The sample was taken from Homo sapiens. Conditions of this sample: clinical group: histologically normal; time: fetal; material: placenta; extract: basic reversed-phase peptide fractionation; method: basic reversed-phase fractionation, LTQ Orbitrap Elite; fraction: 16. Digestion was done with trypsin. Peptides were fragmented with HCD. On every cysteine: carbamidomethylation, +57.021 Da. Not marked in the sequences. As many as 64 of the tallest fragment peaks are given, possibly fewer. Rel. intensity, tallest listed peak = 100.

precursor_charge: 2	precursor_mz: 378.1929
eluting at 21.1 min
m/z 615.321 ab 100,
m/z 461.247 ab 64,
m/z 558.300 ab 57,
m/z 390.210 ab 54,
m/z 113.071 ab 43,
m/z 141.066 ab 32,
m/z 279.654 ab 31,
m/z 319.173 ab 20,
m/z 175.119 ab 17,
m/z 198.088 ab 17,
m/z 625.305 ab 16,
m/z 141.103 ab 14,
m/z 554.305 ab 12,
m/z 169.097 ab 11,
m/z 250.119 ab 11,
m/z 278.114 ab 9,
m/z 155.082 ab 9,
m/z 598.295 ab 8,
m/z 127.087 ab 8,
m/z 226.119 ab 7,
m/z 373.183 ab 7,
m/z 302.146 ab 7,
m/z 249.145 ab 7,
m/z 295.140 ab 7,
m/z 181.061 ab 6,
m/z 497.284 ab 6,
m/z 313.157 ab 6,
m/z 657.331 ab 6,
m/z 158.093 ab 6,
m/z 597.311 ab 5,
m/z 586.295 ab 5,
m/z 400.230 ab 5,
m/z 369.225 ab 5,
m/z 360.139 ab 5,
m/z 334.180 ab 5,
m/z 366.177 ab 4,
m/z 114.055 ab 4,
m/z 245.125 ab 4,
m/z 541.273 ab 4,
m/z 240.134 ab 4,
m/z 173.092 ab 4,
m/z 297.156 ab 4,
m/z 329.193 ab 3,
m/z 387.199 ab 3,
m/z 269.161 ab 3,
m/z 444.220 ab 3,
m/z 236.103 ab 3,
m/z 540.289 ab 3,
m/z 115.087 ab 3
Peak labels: 175.119 = y1 +R | 319.173 = y3 +GS | 390.210 = y4 +A | 461.247 = y5 +A | 558.300 = y6 +P | 279.654 = y6++ | 615.321 = y7 +G | 141.066 = b1 +[+43.0058]-P | 198.088 = b2 +G | 295.140 = b3 +P | 366.177 = b4 +A | 158.093 = y1-NH3 | 245.125 = y2-NH3 | 302.146 = y3-NH3 | 373.183 = y4-NH3 | 444.220 = y5-NH3 | 540.289 = y6-H2O | 541.273 = y6-NH3 | 597.311 = y7-H2O | 598.295 = y7-NH3 | 113.071 = a1 | 127.087 = int. GP-CO | 141.103 = int. PA-CO | 155.082 = int. GP | 169.097 = int. PA | 226.119 = int. GPA | 240.134 = int. PAA | 297.156 = int. GPAA
Shortlist:
1. [+43.0058]-PGPAAGSR (0.99)
Modified residues: carbamylation on the N-terminus
Theoretical neutral mass: 754.3722 Da
Error: -1.3 ppm
Share of listed intensity explained: 81%
Protein: Casein kinase II subunit alpha' (CSNK2A2, P19784)
Observed mass: 754.371 Da